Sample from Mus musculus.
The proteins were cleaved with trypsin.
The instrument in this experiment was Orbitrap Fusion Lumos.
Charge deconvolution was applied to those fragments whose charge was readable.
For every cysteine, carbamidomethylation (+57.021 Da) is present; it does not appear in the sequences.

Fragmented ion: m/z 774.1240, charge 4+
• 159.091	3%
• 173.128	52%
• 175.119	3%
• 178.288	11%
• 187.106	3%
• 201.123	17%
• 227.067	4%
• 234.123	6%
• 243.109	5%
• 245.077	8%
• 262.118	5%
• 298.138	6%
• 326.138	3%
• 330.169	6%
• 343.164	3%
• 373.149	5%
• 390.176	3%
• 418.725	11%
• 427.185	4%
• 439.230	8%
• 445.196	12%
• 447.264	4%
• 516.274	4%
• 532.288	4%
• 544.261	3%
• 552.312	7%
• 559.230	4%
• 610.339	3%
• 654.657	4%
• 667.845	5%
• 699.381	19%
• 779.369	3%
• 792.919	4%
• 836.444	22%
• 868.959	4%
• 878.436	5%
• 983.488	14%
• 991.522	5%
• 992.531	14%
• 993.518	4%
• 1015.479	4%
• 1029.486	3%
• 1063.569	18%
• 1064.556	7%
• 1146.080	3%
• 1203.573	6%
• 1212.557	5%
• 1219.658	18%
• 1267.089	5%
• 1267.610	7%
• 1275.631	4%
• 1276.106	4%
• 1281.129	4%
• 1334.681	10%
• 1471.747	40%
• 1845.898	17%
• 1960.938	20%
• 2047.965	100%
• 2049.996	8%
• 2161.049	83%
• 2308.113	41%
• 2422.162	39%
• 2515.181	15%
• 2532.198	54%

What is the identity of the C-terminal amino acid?
Arginine [R].

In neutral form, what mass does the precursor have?
The m/z less the proton mass (1.00728), all multiplied by 4, is 3092.467 Da.

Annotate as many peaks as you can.
175.12 → y1+
439.23 → y3+
552.31 → y4+
699.38 → y5+
836.44 → y6+
418.73 → y6++
992.53 → y8+
1063.57 → y9+
532.29 → y9++
1219.66 → y11+
610.34 → y11++
1334.68 → y12+
667.85 → y12++
1471.75 → y13+
792.92 → y14++
1845.90 → y16+
1960.94 → y17+
2047.97 → y18+
2161.05 → y19+
2308.11 → y20+
2422.16 → y21+
201.12 → b2+
330.17 → b3+
445.20 → b4+
544.26 → b5+
1015.48 → y18-H2O++
2532.20 → y22-H2O+
1267.09 → y22-NH3++
427.19 → b4-H2O+
1029.49 → b9-NH3+
173.13 → a2+
227.07 → int ED-H2O
234.12 → int NF-CO
243.11 → int QN
245.08 → int ED
262.12 → int NF
343.16 → int DVQ
390.18 → int QNF

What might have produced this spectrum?
SIEDVQNFLSDCTIHDGVAGVHFIYTR
Probability: 99%

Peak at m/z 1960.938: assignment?
At m/z 1960.938 the ion is y17+, which denotes the last 17 residues (DCTIHDGVAGVHFIYTR), charge 1+.

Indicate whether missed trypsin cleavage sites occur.
No missed cleavages.

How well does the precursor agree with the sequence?
The theoretical value, m/z 774.1238, yields a relative error of +0.2 ppm.

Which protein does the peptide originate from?
Heterogeneous nuclear ribonucleoprotein F (Hnrnpf, Q9Z2X1), residues 23 to 49.